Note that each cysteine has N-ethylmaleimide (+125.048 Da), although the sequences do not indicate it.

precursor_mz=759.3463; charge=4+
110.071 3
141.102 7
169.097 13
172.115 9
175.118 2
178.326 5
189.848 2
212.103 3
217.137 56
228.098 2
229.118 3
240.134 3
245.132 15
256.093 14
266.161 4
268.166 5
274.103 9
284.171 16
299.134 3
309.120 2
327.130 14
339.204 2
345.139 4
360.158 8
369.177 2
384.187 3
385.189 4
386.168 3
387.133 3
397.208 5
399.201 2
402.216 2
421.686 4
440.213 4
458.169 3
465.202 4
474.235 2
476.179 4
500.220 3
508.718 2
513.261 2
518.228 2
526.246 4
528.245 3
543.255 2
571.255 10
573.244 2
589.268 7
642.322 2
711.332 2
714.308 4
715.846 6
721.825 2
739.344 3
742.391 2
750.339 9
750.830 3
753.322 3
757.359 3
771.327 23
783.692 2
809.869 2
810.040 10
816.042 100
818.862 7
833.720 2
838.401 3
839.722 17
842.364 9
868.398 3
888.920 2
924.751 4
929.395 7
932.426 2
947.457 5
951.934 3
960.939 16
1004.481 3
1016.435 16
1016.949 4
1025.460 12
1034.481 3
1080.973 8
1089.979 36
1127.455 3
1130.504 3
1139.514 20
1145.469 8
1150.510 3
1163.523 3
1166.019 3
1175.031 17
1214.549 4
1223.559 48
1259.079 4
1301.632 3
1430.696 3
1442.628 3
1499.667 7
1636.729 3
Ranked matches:
* MLDGTAPAVEEGQVHGPSIESSAGGEEDHK 0.99
Modified residues: none
Elemental formula: C125H196N36O50S
Theoretical neutral mass: 3033.3622 Da
Precursor error: -2.0 ppm
Intensity explained: 83%
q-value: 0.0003
Observed mass: 3033.356 Da
Order not fixed by the main ion series: M1-L2, G4-T5, P17-S18, G25-E26, H29-K30
Peak assignments:
| m/z | ion |
|---|---|
| 284.171 | y2 |
| 399.201 | y3 |
| 528.245 | y4 |
| 714.308 | y6 |
| 771.327 | y7 |
| 386.168 | y7(2+) |
| 842.364 | y8 |
| 421.686 | y8(2+) |
| 929.395 | y9 |
| 465.202 | y9(2+) |
| 1016.435 | y10 |
| 508.718 | y10(2+) |
| 1145.469 | y11 |
| 573.244 | y11(2+) |
| 1442.628 | y14 |
| 721.825 | y14(2+) |
| 1499.667 | y15 |
| 750.339 | y15(2+) |
| 1636.729 | y16 |
| 818.862 | y16(2+) |
| 868.398 | y17(2+) |
| 932.426 | y18(2+) |
| 960.939 | y19(2+) |
| 1025.460 | y20(2+) |
| 1089.979 | y21(2+) |
| 1139.514 | y22(2+) |
| 1175.031 | y23(2+) |
| 783.692 | y23(3+) |
| 1223.559 | y24(2+) |
| 816.042 | y24(3+) |
| 1259.079 | y25(2+) |
| 839.722 | y25(3+) |
| 245.132 | b2 |
| 360.158 | b3 |
| 518.228 | b5 |
| 589.268 | b6 |
| 757.359 | b8 |
| 888.920 | b18(2+) |
| 266.161 | y2-H2O |
| 753.322 | y7-H2O |
| 1127.455 | y11-H2O |
| 809.869 | y16-H2O(2+) |
| 951.934 | y19-H2O(2+) |
| 1016.949 | y20-NH3(2+) |
| 1080.973 | y21-H2O(2+) |
| 1130.504 | y22-H2O(2+) |
| 1166.019 | y23-H2O(2+) |
| 1214.549 | y24-H2O(2+) |
| 500.220 | b5-H2O |
| 571.255 | b6-H2O |
| 739.344 | b8-H2O |
| 217.137 | a2 |
| 141.102 | int(AP-CO) |
| 169.097 | int(AP) |
| 229.118 | int(LD) |
| 240.134 | int(APA) |
| 256.093 | int(DGT-H2O) |
| 268.166 | int(PAV) |
| 274.103 | int(DGT) |
| 339.204 | int(APAV) |
| 345.139 | int(DGTA) |
| 397.208 | int(PAVE) |
| 110.071 | immonium H |

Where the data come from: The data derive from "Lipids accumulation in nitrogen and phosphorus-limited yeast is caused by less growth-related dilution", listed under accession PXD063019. The study's record names Yarrowia lipolytica and Rhodotorula toruloides. Cryomilled cells lysed in SDS, reduced, NEM-alkylated, methanol-chloroform precipitated, UPS2 spiked, LysC/trypsin digested, medium-pH reverse-phase fractionated into 24 fractions; label-free DDA on nLC-1200 with Orbitrap Fusion Lumos, 90-min gradient. Sample conditions: strain: IFO0880; material: cells; method: label-free data-dependent acquisition, Orbitrap Fusion Lumos. The proteins had been digested by trypsin. The fragmentation method was HCD.